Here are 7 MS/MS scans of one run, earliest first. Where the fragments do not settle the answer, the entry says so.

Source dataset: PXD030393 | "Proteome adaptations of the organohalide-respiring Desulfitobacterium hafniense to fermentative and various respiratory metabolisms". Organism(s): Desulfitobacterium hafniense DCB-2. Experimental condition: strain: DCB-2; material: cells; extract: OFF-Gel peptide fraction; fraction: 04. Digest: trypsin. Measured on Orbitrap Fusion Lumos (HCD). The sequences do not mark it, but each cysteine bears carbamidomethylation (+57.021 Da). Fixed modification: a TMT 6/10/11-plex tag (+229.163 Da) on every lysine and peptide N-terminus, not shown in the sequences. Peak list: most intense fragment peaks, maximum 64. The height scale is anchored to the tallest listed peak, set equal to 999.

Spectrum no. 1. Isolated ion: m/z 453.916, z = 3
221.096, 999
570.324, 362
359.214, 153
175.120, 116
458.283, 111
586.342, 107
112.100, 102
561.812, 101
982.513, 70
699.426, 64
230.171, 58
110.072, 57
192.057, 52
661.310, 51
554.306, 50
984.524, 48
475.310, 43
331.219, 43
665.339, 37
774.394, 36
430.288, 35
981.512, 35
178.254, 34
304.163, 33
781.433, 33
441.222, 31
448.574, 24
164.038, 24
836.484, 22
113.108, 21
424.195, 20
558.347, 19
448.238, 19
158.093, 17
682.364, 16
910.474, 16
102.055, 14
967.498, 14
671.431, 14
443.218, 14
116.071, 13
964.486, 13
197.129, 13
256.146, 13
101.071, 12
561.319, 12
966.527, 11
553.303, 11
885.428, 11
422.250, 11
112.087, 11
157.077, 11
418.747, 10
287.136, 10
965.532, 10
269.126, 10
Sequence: EVDPERMVR
Match confidence: 40%
Precursor neutral mass: 1358.726 Da
Ions assigned:
175.120 y1
561.319 y4
359.214 b1
458.283 b2
158.093 y1-NH3
885.428 y7-NH3
443.218 y7-NH3^2+
331.219 a1
430.288 a2
448.238 parent-NH3^3+
102.055 immonium E
112.087 immonium R-NH3
230.171 whole tag
448.574 parent-NH3^3+ M+1

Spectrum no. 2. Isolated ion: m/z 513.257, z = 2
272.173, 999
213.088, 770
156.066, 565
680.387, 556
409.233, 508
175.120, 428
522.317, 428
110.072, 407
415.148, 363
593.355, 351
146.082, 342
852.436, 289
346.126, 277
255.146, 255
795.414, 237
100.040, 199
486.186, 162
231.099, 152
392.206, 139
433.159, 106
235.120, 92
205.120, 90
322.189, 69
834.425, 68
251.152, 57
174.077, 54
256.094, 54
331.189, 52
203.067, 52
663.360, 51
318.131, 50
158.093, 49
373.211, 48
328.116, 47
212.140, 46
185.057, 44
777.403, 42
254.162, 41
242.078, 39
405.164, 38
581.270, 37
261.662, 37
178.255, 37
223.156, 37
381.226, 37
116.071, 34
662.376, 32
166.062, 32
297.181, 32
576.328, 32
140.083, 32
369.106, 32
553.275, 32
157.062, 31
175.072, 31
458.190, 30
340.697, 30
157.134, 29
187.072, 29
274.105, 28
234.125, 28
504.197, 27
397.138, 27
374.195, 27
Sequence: unassigned
Precursor neutral mass: 1024.499 Da

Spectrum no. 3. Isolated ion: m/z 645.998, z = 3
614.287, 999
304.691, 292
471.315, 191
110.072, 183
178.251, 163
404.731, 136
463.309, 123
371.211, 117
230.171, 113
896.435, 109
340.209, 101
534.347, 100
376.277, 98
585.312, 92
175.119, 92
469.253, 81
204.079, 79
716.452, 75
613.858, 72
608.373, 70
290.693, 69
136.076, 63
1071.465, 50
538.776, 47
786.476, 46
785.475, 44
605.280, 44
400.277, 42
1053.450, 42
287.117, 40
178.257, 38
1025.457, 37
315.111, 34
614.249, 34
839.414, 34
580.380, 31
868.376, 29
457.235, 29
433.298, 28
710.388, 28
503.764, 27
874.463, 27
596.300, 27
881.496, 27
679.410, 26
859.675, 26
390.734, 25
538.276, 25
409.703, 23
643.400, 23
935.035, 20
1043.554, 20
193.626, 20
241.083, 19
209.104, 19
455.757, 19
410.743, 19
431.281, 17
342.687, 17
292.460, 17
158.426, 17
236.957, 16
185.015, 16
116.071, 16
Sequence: no confident match
Precursor neutral mass: 1934.972 Da

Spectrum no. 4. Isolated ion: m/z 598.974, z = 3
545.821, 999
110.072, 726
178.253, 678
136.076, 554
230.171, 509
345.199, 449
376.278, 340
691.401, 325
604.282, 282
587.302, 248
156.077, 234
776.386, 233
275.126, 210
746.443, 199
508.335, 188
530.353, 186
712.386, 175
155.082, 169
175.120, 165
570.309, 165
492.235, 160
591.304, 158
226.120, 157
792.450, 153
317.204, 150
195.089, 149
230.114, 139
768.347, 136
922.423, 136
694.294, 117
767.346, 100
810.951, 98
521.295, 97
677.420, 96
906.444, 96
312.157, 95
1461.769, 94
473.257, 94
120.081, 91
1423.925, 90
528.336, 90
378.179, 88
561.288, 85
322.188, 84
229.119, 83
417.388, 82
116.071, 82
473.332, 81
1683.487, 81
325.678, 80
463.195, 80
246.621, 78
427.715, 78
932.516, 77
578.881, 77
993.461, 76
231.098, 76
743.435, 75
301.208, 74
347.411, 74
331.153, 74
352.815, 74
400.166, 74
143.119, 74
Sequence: no confident match
Precursor neutral mass: 1793.900 Da

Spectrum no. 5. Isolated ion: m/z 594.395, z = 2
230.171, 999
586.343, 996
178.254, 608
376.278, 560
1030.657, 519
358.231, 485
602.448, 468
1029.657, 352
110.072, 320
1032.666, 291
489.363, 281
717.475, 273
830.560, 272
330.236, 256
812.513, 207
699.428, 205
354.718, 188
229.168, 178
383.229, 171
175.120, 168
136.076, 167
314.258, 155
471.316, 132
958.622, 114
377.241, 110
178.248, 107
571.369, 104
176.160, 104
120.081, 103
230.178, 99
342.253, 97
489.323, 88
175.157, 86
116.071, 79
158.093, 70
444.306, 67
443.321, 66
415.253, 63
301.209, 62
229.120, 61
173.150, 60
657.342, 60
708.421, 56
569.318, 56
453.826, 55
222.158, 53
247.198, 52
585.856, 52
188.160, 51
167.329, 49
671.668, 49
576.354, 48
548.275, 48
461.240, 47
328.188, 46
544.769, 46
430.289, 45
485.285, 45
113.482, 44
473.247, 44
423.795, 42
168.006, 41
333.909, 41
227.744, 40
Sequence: AGVEILK
Match confidence: 45%
Precursor neutral mass: 1186.775 Da
Ions assigned:
376.278 y1
489.363 y2
602.448 y3
830.560 y5
301.209 b1
358.231 b2
586.343 b4
699.428 b5
812.513 b6
330.236 a2
230.171 whole tag

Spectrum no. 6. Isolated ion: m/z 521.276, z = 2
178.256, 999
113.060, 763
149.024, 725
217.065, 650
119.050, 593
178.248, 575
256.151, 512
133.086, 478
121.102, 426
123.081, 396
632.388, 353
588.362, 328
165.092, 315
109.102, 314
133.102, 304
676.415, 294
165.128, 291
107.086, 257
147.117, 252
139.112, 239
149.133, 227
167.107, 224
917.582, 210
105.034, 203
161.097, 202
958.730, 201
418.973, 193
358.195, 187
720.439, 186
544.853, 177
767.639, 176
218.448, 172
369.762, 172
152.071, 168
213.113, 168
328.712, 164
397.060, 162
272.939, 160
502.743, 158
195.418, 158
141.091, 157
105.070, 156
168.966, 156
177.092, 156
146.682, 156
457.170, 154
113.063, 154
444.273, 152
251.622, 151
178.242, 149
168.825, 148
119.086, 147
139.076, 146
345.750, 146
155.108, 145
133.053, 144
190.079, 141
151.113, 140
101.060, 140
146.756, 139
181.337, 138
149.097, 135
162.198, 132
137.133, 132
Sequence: none found
Precursor neutral mass: 1040.537 Da

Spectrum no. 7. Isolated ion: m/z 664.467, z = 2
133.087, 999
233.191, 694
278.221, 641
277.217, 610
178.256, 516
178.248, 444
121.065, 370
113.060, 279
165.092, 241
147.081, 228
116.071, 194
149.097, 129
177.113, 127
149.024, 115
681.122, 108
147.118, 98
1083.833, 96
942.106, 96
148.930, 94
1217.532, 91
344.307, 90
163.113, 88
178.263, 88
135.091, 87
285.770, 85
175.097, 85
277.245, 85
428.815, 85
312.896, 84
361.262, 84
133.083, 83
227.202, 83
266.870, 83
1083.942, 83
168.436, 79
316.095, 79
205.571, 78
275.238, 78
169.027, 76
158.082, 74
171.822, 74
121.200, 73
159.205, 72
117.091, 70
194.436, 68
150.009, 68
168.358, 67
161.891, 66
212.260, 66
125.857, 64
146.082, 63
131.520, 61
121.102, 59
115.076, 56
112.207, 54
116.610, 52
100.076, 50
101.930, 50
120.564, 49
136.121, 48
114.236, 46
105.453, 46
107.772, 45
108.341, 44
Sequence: none found
Precursor neutral mass: 1326.919 Da